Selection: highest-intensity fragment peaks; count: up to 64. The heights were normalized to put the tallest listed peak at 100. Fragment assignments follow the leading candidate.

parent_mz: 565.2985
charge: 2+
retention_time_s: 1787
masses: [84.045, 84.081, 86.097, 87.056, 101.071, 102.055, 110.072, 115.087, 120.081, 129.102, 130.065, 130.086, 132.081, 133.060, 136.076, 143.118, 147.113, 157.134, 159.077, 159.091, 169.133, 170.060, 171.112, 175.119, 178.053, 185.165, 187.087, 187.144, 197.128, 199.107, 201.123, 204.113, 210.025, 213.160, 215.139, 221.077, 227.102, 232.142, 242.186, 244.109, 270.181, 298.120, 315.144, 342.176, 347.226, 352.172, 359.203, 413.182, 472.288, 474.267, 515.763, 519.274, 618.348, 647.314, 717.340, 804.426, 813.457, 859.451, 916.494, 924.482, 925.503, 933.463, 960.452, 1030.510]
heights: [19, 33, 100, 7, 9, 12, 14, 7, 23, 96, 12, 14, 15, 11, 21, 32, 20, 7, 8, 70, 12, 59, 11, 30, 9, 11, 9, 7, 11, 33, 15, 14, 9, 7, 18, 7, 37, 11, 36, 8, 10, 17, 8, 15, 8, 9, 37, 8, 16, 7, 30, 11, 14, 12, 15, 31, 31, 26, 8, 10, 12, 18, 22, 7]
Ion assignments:
129.102 y1-H2O
159.091 imm(W)
84.081 imm(K-NH3)
804.426 y6
515.763 y8²⁺
147.113 y1
84.045 imm(E-H2O)
933.463 y7
130.086 y1-NH3
618.348 y5
169.133 a2
102.055 imm(E)
197.128 b2
519.274 y4
347.226 y3
1030.510 y8
Rank 1: VPEWVD(+57.02)TVK - 90%
Share of listed intensity explained: 32% | Bonds covered: 7 of 8 | Protein match: Small ribosomal subunit protein eS19 (RPS19, P39019) | Residues the ladder does not order: T7-V8

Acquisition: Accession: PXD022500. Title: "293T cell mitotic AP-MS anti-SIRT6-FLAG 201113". Sampled organism(s): Homo sapiens. Conditions of this sample: strain: HEK293T; material: cells; treatment: paclitaxel (mitotic arrest); time: mitosis; medium: DMEM with 10% fetal bovine serum; extract: anti-FLAG immunoprecipitation, in-gel digest. Proteins were digested with trypsin. Fragment spectra were generated by HCD and measured on Q Exactive HF.